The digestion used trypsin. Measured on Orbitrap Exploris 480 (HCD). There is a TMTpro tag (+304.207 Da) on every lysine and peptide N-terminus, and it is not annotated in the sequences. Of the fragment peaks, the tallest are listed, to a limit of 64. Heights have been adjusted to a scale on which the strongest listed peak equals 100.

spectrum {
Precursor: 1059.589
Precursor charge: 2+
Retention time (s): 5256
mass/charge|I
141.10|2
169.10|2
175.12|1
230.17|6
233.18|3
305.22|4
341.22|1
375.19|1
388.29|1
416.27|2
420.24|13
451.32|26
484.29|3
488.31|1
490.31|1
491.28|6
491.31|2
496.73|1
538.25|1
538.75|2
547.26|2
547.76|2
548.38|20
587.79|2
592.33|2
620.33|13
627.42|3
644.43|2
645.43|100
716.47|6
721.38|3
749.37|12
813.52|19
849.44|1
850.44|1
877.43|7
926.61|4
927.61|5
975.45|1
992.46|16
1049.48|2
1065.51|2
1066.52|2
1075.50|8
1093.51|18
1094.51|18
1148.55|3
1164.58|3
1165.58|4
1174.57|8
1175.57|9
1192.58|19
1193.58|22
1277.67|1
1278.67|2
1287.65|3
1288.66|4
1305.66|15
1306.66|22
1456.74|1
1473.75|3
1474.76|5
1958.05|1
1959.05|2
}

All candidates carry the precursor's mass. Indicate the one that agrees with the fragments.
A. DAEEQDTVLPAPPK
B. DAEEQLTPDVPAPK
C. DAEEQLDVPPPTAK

A, which is DAEEQDTVLPAPPK. The counts of b and y ions that match are 16 for A, 8 for B and 6 for C.

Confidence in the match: very high
What each peak is: internal-PA-CO 141.10 | internal-PA 169.10 | intact tag 305.22 | b1 420.24 | y1 451.32 | b2 491.28 | y2 548.38 | a3 592.33 | b3 620.33 | y3-H2O 627.42 | y3 645.43 | y4 716.47 | a4 721.38 | b4 749.37 | y5 813.52 | a5 849.44 | a5+i 850.44 | b5 877.43 | y6 926.61 | y6+i 927.61 | b6 992.46 | a7 1065.51 | a7+i 1066.52 | b7-H2O 1075.50 | b7 1093.51 | b7+i 1094.51 | a8 1164.58 | a8+i 1165.58 | b8-H2O 1174.57 | b8-H2O+i 1175.57 | b8 1192.58 | b8+i 1193.58 | a9 1277.67 | b9-H2O 1287.65 | b9-H2O+i 1288.66 | b9 1305.66 | b9+i 1306.66 | b11 1473.75